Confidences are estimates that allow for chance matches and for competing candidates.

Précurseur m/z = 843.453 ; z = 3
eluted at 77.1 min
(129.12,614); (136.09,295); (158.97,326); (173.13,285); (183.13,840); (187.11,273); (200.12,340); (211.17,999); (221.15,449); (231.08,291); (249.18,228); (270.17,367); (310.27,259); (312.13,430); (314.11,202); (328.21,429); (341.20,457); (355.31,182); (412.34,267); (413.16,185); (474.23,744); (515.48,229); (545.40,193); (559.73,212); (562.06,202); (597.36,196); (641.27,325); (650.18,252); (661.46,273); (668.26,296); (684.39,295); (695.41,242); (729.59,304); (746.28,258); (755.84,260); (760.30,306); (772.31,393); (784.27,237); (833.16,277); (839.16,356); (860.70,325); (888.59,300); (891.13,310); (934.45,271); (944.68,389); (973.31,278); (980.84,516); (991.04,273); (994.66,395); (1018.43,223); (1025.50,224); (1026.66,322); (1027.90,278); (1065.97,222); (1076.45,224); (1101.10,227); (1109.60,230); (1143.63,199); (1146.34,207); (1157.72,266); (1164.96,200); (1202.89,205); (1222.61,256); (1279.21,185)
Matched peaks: 474.23 = y4+, 994.66 = y8+, 562.06 = y9++ +K, 597.36 = y10++ +A, 755.84 = y13++ +FGL, 1101.10 = y19++, 1164.96 = y20++ +Q, 200.12 = b2+ +AQ, 328.21 = b3+ +Q, 1018.43 = b9+, 1222.61 = b11+ +FG, 668.26 = b12++ +L, 1076.45 = b19++, 129.12 = y1-H2O+, 231.08 = y2-NH3+, 684.39 = y6-H2O+, 183.13 = b2-NH3+, 310.27 = b3-H2O+, 136.09 = imm(Y)
ID: AQQVIHIIDFGLAKEYIDPETK, 90%
Modifications: none
Formula: C116H182N28O35
Monoisotopic mass: 2527.3322 Da
Share of listed intensity explained: 33%
Backbone bonds with an ion: 9 of 21
Protein match: Casein kinase I isoform gamma-3 (Csnk1g3, Q8C4X2)
Residues: 177-198
Taxon: Mus musculus
Measured neutral mass: 2527.337 Da
Order not fixed by the main ion series: A1-Q2, V4-D9, F10-G11, E15-D18, E20-K22

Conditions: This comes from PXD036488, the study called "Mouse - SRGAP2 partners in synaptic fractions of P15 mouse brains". The sample originates from Mus musculus. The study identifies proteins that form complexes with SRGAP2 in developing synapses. Conditions of this sample: strain: Swiss; material: brain synaptic membrane fraction; time: postnatal day 15; extract: co-immunoprecipitation, on-bead tryptic digest. Proteins were subjected to digestion with trypsin. Spectra were recorded on Orbitrap Fusion using HCD fragmentation. Expect fragment mass errors of up to 0.5 m/z.